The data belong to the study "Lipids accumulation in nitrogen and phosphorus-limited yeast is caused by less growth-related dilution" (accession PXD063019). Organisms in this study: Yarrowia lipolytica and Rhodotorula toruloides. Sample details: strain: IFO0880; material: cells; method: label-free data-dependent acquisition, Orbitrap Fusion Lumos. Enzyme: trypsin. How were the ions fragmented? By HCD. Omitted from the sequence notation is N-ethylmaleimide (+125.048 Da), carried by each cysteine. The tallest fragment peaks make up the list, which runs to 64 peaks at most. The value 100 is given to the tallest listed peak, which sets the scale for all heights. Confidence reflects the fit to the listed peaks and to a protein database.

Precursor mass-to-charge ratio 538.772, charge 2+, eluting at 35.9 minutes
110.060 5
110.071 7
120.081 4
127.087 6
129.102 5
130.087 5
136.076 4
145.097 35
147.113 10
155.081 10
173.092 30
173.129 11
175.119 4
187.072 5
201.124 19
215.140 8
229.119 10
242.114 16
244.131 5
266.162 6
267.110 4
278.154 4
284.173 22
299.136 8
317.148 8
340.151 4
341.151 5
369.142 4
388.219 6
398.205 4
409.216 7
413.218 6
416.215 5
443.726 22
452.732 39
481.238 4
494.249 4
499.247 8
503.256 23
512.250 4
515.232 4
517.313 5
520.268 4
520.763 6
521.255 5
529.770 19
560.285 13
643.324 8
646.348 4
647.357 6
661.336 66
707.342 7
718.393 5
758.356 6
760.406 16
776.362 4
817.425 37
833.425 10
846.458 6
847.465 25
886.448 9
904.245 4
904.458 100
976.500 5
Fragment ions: 147.113 -> y1 +K; 284.173 -> y2 +H; 413.218 -> y3 +E; 560.285 -> y4 +F; 661.336 -> y5 +T; 760.406 -> y6 +V; 817.425 -> y7 +G; 409.216 -> y7^2; 904.458 -> y8 +S; 452.732 -> y8^2; 503.256 -> y9^2 +T; 173.092 -> b2 +AT; 317.148 -> b4 +SG; 416.215 -> b5 +V; 129.102 -> y1-H2O; 130.087 -> y1-NH3; 266.162 -> y2-H2O; 643.324 -> y5-H2O; 886.448 -> y8-H2O; 443.726 -> y8-H2O^2; 494.249 -> y9-H2O^2; 155.081 -> b2-H2O; 242.114 -> b3-H2O; 299.136 -> b4-H2O; 398.205 -> b5-H2O; 145.097 -> a2; 388.219 -> a5; 529.770 -> precursor-H2O^2; 173.129 -> VT-CO internal; 201.124 -> VT internal; 244.131 -> SGV internal; 267.110 -> EH internal; 110.071 -> Imm-H; 120.081 -> Imm-F
Sequence: ATSGVTFEHK
Conf.: 99%
Molecular formula: C47H73N13O16; Intensity explained: 77%; Order not fixed by the main ion series: none